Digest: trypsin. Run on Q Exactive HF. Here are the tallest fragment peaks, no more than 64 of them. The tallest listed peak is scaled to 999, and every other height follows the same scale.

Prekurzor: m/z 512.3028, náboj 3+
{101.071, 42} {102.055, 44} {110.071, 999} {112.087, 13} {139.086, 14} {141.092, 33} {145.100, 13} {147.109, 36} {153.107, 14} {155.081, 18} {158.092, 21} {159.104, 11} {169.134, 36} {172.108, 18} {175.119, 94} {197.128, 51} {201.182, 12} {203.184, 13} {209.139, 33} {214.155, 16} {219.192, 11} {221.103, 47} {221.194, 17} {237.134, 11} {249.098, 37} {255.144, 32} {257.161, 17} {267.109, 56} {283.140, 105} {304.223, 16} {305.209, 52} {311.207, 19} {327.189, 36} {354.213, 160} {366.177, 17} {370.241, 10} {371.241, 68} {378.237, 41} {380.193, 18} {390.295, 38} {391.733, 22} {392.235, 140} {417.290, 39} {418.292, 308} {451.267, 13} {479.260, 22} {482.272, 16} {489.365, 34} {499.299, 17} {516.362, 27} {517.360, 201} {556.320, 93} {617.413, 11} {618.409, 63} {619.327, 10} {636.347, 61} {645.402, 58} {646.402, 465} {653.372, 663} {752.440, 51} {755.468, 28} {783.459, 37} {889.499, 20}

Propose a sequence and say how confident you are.
[iTRAQ8plex]-LVEHVPGQPVR (0.99)

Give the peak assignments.
175.119 = y1; 371.241 = y3; 499.299 = y4; 556.320 = y5; 653.372 = y6; 327.189 = y6^2; 752.440 = y7; 889.499 = y8; 418.292 = b1; 517.360 = b2; 646.402 = b3; 783.459 = b4; 392.235 = b4^2; 158.092 = y1-NH3; 257.161 = y2-NH3; 354.213 = y3-NH3; 482.272 = y4-NH3; 636.347 = y6-NH3; 390.295 = a1; 489.365 = a2; 618.409 = a3; 755.468 = a4; 155.081 = internal PG; 169.134 = internal VP-CO; 197.128 = internal VP; 209.139 = internal HV-CO; 237.134 = internal HV; 249.098 = internal EH-H2O; 267.109 = internal EH; 283.140 = internal PGQ; 366.177 = internal VEH; 380.193 = internal PGQP; 479.260 = internal PGQPV; 101.071 = imm(Q); 102.055 = imm(E); 110.071 = imm(H); 112.087 = imm(R-NH3)

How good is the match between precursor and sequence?
By calculation the m/z is 512.3051, which means an error of -4.5 ppm.